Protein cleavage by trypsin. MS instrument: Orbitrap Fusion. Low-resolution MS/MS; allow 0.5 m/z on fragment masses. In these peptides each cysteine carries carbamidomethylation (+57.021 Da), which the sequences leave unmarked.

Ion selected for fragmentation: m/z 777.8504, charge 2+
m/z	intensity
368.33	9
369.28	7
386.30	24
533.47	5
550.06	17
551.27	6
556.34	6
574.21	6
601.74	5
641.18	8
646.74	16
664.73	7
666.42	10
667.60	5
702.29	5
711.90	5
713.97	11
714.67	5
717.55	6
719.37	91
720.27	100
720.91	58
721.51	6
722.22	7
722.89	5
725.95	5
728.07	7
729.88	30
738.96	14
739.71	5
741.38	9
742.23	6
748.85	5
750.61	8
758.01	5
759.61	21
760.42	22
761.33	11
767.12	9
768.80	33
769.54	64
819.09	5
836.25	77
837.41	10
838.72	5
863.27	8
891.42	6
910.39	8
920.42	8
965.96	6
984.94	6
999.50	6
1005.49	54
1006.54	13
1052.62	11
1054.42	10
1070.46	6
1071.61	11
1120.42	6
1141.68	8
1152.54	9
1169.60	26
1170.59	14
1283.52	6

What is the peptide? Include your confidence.
DRYDNGDYAVPNR
Match probability: 0.99

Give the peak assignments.
y(3)-H2O 368.33; y(3) 386.30; b(4) 550.06; y(5) 556.34; y(6)-NH3 702.29; y(6) 719.37; y(12)^2 720.27; precursor-H2O^2 768.80; b(7) 836.25; b(7) M+1 837.41; y(8) 891.42; b(8) 999.50; y(9) 1005.49; y(9) M+1 1006.54; b(9) 1070.46; y(10) 1120.42; b(10)-NH3 1152.54; b(10) 1169.60; b(10) M+1 1170.59; y(11) 1283.52

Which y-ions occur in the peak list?
y3, y5, y6, y8, y9, y10, y11 and y12.